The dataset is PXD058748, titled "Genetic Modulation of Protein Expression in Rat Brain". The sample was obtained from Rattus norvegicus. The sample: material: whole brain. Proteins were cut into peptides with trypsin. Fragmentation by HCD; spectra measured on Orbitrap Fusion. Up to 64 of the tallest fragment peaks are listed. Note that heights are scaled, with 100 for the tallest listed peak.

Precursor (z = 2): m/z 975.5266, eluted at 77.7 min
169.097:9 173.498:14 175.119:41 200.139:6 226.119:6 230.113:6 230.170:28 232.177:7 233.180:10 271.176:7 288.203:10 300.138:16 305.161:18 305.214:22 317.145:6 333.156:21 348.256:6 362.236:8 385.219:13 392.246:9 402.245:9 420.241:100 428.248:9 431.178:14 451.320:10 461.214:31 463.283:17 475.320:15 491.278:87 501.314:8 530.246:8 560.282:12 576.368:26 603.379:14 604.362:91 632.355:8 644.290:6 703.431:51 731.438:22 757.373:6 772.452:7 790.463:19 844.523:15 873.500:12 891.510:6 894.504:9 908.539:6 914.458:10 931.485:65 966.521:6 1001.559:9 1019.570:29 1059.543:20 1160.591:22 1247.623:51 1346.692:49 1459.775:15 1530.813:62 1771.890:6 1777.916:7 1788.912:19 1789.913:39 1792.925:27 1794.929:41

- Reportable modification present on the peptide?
  Yes, this peptide carries a TMTpro tag on the N-terminus.

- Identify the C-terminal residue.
  The residue is arginine (R).

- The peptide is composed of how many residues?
  The peptide has 15 residues.

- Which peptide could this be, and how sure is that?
  [+304.2071]-DAIVSTQPAMMVNLR
Match confidence: 99%

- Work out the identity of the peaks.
  b1 (420.241); b3 (604.362); b2 (491.278); y8 (931.485); y14 (1530.813); b4 (703.431); y11 (1247.623); y12 (1346.692); y1 (175.119); b7 (1019.570); a3 (576.368); y10 (1160.591); whole tag (305.214); y9 (1059.543); b5 (790.463); a2 (463.283); int PAM (300.138); y13 (1459.775); int PAMM (431.178); y3-NH3 (385.219); b6-H2O (873.500); y2 (288.203); y8-NH3 (914.458); a1 (392.246); int PA (169.097); y3 (402.245); b7-H2O (1001.559); y5 (632.355); int PAMMV (530.246); y4 (501.314); b5-H2O (772.452); y2-NH3 (271.176); b6 (891.510); int TQ (230.113); int PAMMVN (644.290); int QP (226.119); int STQ (317.145); precursor-H2O²⁺ (966.521)

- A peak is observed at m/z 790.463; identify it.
  The peak at m/z 790.463 belongs to b5, i.e. the first 5 residues (DAIVS), charge 1+.